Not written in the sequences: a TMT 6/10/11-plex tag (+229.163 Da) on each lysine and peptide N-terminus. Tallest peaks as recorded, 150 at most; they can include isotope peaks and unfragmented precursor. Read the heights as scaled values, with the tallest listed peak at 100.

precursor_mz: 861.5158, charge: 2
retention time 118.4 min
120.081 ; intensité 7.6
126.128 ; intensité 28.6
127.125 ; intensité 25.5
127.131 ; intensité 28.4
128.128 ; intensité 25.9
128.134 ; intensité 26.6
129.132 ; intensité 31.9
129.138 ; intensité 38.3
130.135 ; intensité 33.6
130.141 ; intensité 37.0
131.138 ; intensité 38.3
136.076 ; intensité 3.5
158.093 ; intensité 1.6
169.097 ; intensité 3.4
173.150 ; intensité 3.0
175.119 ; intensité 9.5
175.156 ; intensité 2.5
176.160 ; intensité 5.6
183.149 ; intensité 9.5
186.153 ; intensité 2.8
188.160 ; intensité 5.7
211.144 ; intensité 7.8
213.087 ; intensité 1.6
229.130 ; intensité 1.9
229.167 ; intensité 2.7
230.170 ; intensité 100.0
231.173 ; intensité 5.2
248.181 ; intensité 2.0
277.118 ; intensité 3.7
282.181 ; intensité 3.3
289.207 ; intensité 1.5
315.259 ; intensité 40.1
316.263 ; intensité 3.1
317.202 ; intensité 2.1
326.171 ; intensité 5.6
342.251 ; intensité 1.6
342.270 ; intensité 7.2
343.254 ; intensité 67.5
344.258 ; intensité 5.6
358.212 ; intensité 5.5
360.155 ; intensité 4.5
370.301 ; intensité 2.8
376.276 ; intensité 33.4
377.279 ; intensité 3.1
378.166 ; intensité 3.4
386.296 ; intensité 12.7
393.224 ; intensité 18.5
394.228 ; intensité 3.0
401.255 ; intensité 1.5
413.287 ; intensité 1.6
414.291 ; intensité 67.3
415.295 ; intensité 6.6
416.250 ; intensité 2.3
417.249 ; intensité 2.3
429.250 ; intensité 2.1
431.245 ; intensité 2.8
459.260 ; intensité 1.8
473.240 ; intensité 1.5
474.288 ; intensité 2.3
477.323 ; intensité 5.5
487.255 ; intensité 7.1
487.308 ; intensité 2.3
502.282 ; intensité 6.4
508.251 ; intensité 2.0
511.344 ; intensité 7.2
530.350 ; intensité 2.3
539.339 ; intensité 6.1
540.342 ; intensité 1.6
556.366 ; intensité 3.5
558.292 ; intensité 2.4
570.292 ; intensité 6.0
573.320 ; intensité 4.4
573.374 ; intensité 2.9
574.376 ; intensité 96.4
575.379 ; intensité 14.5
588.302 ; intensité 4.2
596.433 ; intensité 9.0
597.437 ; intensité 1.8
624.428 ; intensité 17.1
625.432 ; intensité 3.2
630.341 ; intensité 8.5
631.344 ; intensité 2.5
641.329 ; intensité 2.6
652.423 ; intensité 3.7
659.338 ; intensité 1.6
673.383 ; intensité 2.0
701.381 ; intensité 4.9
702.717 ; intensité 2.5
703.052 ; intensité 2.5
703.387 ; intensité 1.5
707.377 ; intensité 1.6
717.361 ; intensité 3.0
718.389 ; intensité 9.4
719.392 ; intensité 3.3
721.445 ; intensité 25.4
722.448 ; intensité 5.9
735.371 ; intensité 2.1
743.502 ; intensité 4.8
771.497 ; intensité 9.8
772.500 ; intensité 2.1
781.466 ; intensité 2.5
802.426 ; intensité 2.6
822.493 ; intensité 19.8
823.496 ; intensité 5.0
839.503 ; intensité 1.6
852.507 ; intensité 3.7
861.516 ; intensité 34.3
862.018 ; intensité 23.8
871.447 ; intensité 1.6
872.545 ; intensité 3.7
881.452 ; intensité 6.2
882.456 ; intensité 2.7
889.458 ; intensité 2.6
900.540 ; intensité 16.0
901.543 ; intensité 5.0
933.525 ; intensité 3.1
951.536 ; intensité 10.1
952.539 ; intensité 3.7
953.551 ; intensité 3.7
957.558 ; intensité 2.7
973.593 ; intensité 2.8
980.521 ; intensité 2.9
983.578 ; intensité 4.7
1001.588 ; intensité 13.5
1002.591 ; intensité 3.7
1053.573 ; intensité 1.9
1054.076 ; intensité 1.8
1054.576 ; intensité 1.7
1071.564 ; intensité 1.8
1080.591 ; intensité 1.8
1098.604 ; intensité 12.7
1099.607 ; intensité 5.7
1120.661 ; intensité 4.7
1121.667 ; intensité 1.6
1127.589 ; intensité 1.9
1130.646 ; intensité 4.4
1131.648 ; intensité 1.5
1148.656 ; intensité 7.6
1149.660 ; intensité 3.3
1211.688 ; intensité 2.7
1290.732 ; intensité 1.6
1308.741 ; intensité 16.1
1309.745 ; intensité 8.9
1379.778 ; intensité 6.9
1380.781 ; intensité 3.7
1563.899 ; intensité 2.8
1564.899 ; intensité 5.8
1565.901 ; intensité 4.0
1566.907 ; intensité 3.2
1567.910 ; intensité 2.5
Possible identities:
1) IAPIFETFPTK - 0.99
Precursor error: +0.1 ppm
Backbone bonds with an ion: 10 of 10
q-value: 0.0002
Taxon: Drosophila melanogaster
Order not shown by the fragments: none
Peaks accounted for:
* 230.170 = cleaved tag
* 574.376 = y3
* 343.254 = b1
* 414.291 = b2
* 315.259 = a1
* 129.138 = tag reporter
* 131.138 = tag reporter
* 130.141 = tag reporter
* 861.516 = p++
* 130.135 = tag reporter
* 376.276 = y1
* 129.132 = tag reporter
* 126.128 = tag reporter
* 127.131 = tag reporter
* 128.134 = tag reporter
* 128.128 = tag reporter
* 127.125 = tag reporter
* 721.445 = y4
* 862.018 = p++ 13C
* 822.493 = y5
* 624.428 = b4
* 1308.741 = y9
* 900.540 = b6
* 575.379 = y3 13C
* 1001.588 = b7
* 386.296 = a2
* 1098.604 = y7
* 951.536 = y6
* 771.497 = b5
* 183.149 = int. PI-CO
* 596.433 = a4
* 1309.745 = y9 13C
* 211.144 = int. PI
* 120.081 = immonium F
* 1148.656 = b8
* 511.344 = b3
* 487.255 = int. PIFE
* 1379.778 = y10
* 415.295 = b2 13C
* 722.448 = y4 13C
* 1099.607 = y7 13C
* 344.258 = b1 13C
* 477.323 = y2
* 358.212 = int. PIF
* 231.173 = cleaved tag 13C
* 823.496 = y5 13C
* 901.543 = b6 13C
* 743.502 = a5
* 983.578 = b7-H2O
* 1120.661 = a8
* 360.155 = int. FET-H2O
* 1130.646 = b8-H2O
* 588.302 = int. PIFET
* 1002.591 = b7 13C
* 1380.781 = y10 13C
* 872.545 = a6
* 852.507 = p-H2O++
* 277.118 = int. FE
* 952.539 = y6 13C
* 953.551 = y6 13C2
* 556.366 = y3-H2O
* 378.166 = int. FET
* 169.097 = int. AP
* 282.181 = int. API
* 1149.660 = b8 13C
* 625.432 = b4 13C
* 933.525 = y6-H2O
* 316.263 = a1 13C
* 377.279 = y1 13C
* 973.593 = a7
* 1211.688 = y8
* 772.500 = b5 13C
* 735.371 = int. PIFETF
* 429.250 = int. APIF
* 597.437 = a4 13C
* 1080.591 = y7-H2O
* 1290.732 = y9-H2O
* 1121.667 = a8 13C
* 1131.648 = b8-H2O 13C

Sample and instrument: Source organism: Drosophila melanogaster. The digest was prepared with trypsin. Acquisition details: instrument Orbitrap Fusion, fragmentation HCD.